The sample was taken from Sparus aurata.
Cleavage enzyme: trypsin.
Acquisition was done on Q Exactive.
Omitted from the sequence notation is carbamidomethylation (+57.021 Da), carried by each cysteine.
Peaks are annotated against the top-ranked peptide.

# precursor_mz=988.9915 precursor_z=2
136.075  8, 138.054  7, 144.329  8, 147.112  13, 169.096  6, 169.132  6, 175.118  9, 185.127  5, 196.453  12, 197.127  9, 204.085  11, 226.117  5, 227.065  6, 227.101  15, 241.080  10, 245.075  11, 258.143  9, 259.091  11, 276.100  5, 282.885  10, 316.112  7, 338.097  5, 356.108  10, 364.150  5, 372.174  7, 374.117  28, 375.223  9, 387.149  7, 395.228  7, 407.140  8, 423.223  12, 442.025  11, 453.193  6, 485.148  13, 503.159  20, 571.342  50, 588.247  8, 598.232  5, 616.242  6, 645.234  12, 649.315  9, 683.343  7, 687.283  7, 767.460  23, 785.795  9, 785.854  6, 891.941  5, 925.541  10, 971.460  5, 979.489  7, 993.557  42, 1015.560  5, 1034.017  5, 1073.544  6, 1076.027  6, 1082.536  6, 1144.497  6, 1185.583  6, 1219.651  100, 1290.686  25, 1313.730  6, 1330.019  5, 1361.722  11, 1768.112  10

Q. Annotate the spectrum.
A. [(147.112, "y1 +K"), (375.223, "y3 +VE"), (571.342, "y5 +PV"), (767.460, "y7 +PV"), (993.557, "y9 +PE"), (1219.651, "y11 +PE"), (1290.686, "y12 +A"), (1361.722, "y13 +A"), (245.075, "b2 +ED"), (374.117, "b3 +E"), (503.159, "b4 +E"), (616.242, "b5 +I"), (687.283, "b6 +A"), (258.143, "y2-H2O"), (227.065, "b2-H2O"), (356.108, "b3-H2O"), (485.148, "b4-H2O"), (598.232, "b5-H2O"), (588.247, "a5"), (169.096, "int(AP)"), (169.132, "int(PV-CO)"), (185.127, "int(IA)"), (197.127, "int(PV)"), (227.101, "int(PE)"), (241.080, "int(EE-H2O)"), (259.091, "int(EE)"), (372.174, "int(EEI)"), (423.223, "int(PEPV)"), (453.193, "int(PEPE)"), (649.315, "int(PEPEPV)")]

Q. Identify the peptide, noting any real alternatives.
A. EDEEIAAPEPEPVPVVEK
Assignment confidence: 99%
Could also be: none in contention

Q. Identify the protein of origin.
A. Thymopoietin b (TMPO, A0A671VAU6), residues 168 to 185.

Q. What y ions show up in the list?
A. y1, y3, y5, y7, y9, y11, y12 and y13.